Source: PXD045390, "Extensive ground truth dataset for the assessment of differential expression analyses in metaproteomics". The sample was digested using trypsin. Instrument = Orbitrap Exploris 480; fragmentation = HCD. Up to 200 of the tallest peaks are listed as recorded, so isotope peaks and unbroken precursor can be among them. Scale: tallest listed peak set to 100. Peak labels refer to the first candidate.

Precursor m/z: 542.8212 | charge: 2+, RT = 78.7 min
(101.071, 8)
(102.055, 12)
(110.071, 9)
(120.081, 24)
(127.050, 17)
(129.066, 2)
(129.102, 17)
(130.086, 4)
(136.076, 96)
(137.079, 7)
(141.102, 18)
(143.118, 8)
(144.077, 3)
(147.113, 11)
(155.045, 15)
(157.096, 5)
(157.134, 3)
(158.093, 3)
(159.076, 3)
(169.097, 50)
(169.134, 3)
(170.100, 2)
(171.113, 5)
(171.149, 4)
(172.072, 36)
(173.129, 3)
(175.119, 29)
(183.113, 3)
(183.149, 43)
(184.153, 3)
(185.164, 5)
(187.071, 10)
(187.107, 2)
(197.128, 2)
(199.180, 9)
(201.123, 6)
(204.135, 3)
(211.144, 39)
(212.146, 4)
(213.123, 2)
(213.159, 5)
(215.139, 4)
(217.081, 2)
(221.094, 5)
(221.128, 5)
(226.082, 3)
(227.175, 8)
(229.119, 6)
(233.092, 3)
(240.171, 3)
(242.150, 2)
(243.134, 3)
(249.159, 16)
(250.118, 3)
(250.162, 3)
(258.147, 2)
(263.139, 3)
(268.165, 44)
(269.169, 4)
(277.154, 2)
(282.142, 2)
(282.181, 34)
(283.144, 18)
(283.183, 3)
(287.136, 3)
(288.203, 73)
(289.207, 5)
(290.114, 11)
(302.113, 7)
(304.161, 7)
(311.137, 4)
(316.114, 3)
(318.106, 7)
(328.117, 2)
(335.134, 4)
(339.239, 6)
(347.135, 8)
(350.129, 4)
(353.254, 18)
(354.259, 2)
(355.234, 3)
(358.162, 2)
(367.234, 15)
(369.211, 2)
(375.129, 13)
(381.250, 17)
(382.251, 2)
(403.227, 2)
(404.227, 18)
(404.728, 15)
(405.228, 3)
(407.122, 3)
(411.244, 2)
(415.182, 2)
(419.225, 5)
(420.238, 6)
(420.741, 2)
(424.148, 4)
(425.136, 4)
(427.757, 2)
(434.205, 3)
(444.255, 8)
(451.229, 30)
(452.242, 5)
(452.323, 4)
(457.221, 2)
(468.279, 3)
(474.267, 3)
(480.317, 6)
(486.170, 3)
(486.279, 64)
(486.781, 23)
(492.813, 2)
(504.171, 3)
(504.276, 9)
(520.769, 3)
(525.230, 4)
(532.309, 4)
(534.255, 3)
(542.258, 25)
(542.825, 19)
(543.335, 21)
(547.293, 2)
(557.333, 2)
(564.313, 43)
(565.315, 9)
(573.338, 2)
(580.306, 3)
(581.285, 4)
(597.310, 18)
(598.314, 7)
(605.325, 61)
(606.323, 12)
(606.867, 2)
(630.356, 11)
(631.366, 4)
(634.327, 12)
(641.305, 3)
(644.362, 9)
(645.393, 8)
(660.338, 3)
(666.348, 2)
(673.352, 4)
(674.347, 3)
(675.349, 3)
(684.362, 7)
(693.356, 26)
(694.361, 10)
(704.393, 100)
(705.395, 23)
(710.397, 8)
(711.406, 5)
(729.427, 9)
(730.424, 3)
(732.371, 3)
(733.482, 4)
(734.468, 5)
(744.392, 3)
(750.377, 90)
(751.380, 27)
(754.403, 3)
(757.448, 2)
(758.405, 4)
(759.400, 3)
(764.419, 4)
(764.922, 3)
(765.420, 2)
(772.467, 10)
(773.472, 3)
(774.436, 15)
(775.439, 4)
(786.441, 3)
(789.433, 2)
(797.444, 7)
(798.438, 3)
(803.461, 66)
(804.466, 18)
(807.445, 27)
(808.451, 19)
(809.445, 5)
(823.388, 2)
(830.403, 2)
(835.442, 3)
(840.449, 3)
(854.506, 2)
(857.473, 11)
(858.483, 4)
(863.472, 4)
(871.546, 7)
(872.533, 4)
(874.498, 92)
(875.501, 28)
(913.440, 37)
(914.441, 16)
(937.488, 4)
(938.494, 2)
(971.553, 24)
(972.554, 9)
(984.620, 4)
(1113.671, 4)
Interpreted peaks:
y6	704.393
y8	874.498
y2	288.203
y7	803.461
y9++	486.279
y5	605.325
internal PAV	268.165
a2	183.149
b2	211.144
b3	282.181
y1	175.119
y8 isotope	875.501
y9	971.553
y6 isotope	705.395
y9++ isotope	486.781
precursor++	542.825
y7 isotope	804.466
a4	353.254
b4	381.250
internal PAVV	367.234
y5 isotope	606.323
y8-NH3	857.473
y4	504.276
y9 isotope	972.554
b8	797.444
b5	480.317
y2 isotope	289.207
a5	452.323
y8-NH3 isotope	858.483
internal PAV isotope	269.169
b2 isotope	212.146
a2 isotope	184.153
internal PAVVT	468.279
b3 isotope	283.183
y1-NH3	158.093
y7-NH3	786.441
y3	403.227
b4 isotope	382.251
a4 isotope	354.259
Ranking:
  LPAVVTTDLR	0.99
PTMs: none | Mass error: -0.9 ppm | Bonds covered: 9 of 9 | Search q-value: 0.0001 | Stretches of unproven order: none